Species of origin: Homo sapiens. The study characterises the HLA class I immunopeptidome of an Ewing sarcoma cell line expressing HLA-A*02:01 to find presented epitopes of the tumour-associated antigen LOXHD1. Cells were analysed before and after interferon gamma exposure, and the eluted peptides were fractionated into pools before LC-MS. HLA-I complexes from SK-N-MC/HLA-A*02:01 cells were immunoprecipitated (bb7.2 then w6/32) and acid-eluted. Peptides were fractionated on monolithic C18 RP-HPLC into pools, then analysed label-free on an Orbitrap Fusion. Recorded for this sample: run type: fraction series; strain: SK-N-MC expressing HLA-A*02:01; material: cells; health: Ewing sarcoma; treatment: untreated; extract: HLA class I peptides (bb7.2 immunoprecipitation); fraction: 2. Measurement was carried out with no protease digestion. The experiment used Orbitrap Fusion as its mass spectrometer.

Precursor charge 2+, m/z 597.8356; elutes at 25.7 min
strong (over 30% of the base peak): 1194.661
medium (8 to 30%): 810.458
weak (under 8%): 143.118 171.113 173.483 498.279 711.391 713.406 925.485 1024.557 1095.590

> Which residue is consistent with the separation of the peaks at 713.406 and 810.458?
Gap: 97.052 | Match: proline (P) | Residue mass: 97.053

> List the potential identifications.
1. GIVDPSKSHRV 0.99

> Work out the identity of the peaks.
1194.661 = precursor | 810.458 = y7 | 143.118 = a2 | 925.485 = y8 | 1024.557 = y9 | 713.406 = y6 | 171.113 = b2 | 498.279 = y4